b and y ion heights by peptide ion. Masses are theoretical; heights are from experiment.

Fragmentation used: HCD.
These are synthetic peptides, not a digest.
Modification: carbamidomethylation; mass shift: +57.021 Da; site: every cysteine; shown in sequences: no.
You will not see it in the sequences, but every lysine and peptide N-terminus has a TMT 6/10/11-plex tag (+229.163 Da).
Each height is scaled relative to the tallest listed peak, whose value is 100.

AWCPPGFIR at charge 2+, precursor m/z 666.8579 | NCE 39
175.119/84% = y1|288.203/6% = y2|295.176/2% = y5 2+|301.207/80% = b1
343.703/3% = y6 2+|435.271/3% = y3|487.287/43% = b2|492.293/6% = y4
589.346/14% = y5|647.317/100% = b3|686.398/78% = y6|744.370/5% = b4
846.429/29% = y7|898.444/23% = b6|1032.508/35% = y8|1045.513/17% = b7
1158.597/8% = b8

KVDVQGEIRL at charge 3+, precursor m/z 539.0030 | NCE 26
132.102/1% = y1|288.203/8% = y2|294.218/5% = b1 2+|343.752/6% = b2 2+
401.265/84% = b3 2+|450.800/6% = b4 2+|465.256/1% = y8 2+|514.829/11% = b5 2+
530.330/1% = y4|543.340/12% = b6 2+|587.351/5% = y5|607.861/100% = b7 2+
664.403/7% = b8 2+|715.410/5% = y6|814.478/21% = y7|929.505/3% = y8
1028.573/1% = y9

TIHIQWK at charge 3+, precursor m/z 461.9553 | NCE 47
291.184/10% = b3 2+|331.218/100% = b1|376.276/41% = y1|444.302/91% = b2
562.355/16% = y2|581.361/20% = b3|690.414/3% = y3

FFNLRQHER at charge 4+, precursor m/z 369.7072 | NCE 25
175.119/20% = y1|221.114/13% = y3 2+|280.160/5% = y6 3+|304.162/28% = y2
318.174/3% = y7 3+|363.194/28% = y5 2+|367.197/3% = y8 3+|377.239/100% = b1
391.556/2% = b7 3+|419.736/52% = y6 2+|434.570/2% = b8 3+|441.220/8% = y3
454.271/14% = b5 2+|476.757/61% = y7 2+|518.300/13% = b6 2+|524.307/32% = b2
550.291/12% = y8 2+|569.279/6% = y4|586.830/3% = b7 2+|638.350/11% = b3
751.434/1% = b4

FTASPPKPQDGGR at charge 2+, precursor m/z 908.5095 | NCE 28
175.119/12% = y1|289.162/100% = y3|377.239/20% = b1|404.189/2% = y4
478.286/10% = b2|549.323/21% = b3|590.835/20% = y9 2+|629.300/24% = y6
634.351/5% = y10 2+|636.355/57% = b4|720.394/8% = y12 2+|764.432/7% = b10 2+
830.461/23% = b6|1083.611/5% = y8|1180.664/28% = y9|1187.719/10% = b7
1267.696/9% = y10|1338.733/6% = y11|1439.780/8% = y12|1527.857/17% = b10

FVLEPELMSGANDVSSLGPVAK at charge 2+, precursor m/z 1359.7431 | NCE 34
376.276/24% = y1|377.239/22% = b1|447.313/20% = y2|476.307/34% = b2
589.391/34% = b3|643.434/24% = y4|700.456/45% = y5|718.434/100% = b4
813.540/10% = y6|815.486/2% = b5|900.572/11% = y7|944.529/12% = b6
987.604/17% = y8|1001.030/6% = y18 2+|1057.613/12% = b7|1086.672/15% = y9
1188.654/12% = b8|1201.699/4% = y10|1275.686/6% = b9|1315.742/7% = y11
1332.707/2% = b10|1386.779/3% = y12|1403.744/3% = b11|1443.800/6% = y13
1517.787/2% = b12|1530.833/7% = y14|1632.814/3% = b13|1731.882/2% = b14
1774.957/2% = y16|1818.915/1% = b15

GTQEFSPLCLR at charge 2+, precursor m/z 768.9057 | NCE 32
175.119/68% = y1|287.192/26% = b1|288.203/16% = y2|388.239/24% = b2
448.234/9% = y3|516.298/30% = b3|561.318/3% = y4|645.341/61% = b4
658.370/32% = y5|745.403/29% = y6|792.409/50% = b5|879.441/100% = b6
892.471/48% = y7|976.494/4% = b7|1021.514/23% = y8|1089.578/40% = b8
1149.572/21% = y9|1249.608/24% = b9|1250.620/35% = y10|1362.693/27% = b10

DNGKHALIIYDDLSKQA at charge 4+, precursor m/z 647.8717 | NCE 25
218.114/15% = y2|398.905/15% = b7 3+|436.599/38% = b8 3+|474.294/38% = b9 3+
528.648/15% = b10 3+|566.991/23% = b11 3+|575.371/23% = y3|597.853/15% = b7 2+
605.333/100% = b12 3+|643.028/54% = b13 3+|654.395/23% = b8 2+|662.403/54% = y4
672.039/23% = b14 3+|710.937/23% = b9 2+|791.124/38% = b15 3+|907.496/31% = b12 2+
964.038/8% = b13 2+|1005.541/8% = y7

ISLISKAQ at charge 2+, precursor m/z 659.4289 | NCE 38
343.254/100% = b1|430.286/53% = b2|543.370/53% = b3|550.876/29% = b6 2+
575.371/9% = y3|586.394/24% = b7 2+|656.454/26% = b4|662.403/33% = y4
743.486/12% = b5|775.488/36% = y5|888.572/17% = y6|975.604/56% = y7

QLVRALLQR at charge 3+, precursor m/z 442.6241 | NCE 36
175.119/100% = y1|208.634/2% = y3 2+|265.176/1% = y4 2+|303.178/22% = y2
358.229/77% = b1|363.745/42% = b4 2+|378.746/6% = y6 2+|399.263/21% = b5 2+
416.262/49% = y3|428.280/10% = y7 2+|455.805/78% = b6 2+|471.313/98% = b2
484.822/17% = y8 2+|512.347/69% = b7 2+|529.346/41% = y4|570.381/28% = b3
576.377/52% = b8 2+|600.383/83% = y5|726.482/2% = b4|756.484/2% = y6
797.519/1% = b5|910.604/7% = b6|968.636/3% = y8|1023.688/4% = b7

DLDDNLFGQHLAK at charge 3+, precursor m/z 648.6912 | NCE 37
224.160/2% = y2 2+|345.197/10% = b1|349.232/22% = y4 2+|376.276/51% = y1
441.772/4% = y6 2+|447.313/100% = y2|515.306/4% = y7 2+|560.397/69% = y3
571.848/1% = y8 2+|573.308/19% = b3|628.869/2% = y9 2+|686.383/1% = y10 2+
688.335/37% = b4|692.838/6% = b10 2+|697.456/25% = y4|749.380/2% = b11 2+
784.899/2% = b12 2+|802.378/65% = b5|825.514/2% = y5|882.536/12% = y6
915.462/41% = b6|1029.604/5% = y7|1062.531/12% = b7|1119.552/12% = b8
1247.611/16% = b9

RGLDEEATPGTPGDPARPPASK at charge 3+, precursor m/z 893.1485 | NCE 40
316.202/6% = y4 2+|336.206/6% = b4 2+|364.729/15% = y5 2+|376.276/23% = y1
386.271/10% = b1|442.779/3% = y6 2+|443.293/2% = b2|463.308/13% = y2
465.248/5% = b6 2+|526.824/100% = y8 2+|534.345/9% = y3|556.377/4% = b3
628.328/3% = b10 2+|631.398/29% = y4|661.375/3% = y11 2+|671.404/45% = b4
728.450/68% = y5|740.409/2% = y13 2+|788.936/4% = y14 2+|800.446/8% = b5
929.489/11% = b6|1000.526/5% = b7|1052.641/19% = y8|1101.574/5% = b8
1321.743/4% = y11|1356.696/3% = b11|1510.770/4% = b13|1576.865/4% = y14
1625.797/24% = b14